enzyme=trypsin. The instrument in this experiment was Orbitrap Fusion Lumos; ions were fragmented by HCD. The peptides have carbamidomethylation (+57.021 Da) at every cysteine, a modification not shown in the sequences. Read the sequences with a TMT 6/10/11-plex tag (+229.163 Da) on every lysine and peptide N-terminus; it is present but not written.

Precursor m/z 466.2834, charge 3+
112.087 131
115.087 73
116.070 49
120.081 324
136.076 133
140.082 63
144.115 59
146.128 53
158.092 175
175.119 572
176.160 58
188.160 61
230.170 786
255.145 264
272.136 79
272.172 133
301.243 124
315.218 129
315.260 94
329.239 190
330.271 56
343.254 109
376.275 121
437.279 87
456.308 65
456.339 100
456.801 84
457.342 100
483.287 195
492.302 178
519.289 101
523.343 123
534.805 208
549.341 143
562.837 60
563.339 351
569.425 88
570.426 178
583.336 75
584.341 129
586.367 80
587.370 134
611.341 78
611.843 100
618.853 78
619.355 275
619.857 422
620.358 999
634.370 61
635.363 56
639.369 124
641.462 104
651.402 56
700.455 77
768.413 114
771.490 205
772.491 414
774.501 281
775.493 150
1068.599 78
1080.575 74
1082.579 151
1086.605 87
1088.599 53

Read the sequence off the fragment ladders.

Precursor neutral mass is 1395.828 Da (m/z 466.2834, charge state 3+).

y-ion series, C-terminus onward, starting at 19.018 (water plus a proton):
y1 175.119: +156.101 = R
y2 272.172: +97.053 = P
y? 1068.599: +796.427 = an open gap
From the final y ion to the whole peptide (MH+): 328.24 = V with the terminal +229.16

For the b series, read from the N-terminus and start from a proton (1.007):
b1 329.239: +328.232 = V with the terminal +229.16
b2 492.302: +163.063 = Y
b3 639.369: +147.067 = F
b4 768.413: +129.044 = E
Between the last b ion and the whole peptide (MH+ - H2O): 610.41 = an open gap

From b 768.413, y 272.172 and the neutral mass: 357.26 = K(+229.16)

The peptide that matches is VYFEKPR, with a calculated mass of 1395.828 Da.

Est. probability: 99%
Matched peaks: 112.087 = R-NH3 immonium, 120.081 = F immonium, 136.076 = Y immonium, 158.092 = y1-NH3, 175.119 = y1, 230.170 = tag ion, 255.145 = y2-NH3, 272.172 = y2, 301.243 = a1, 315.218 = y3++, 329.239 = b1, 492.302 = b2, 534.805 = y6++, 563.339 = b5++, 634.370 = int. FEK, 639.369 = b3, 768.413 = b4, 1068.599 = y6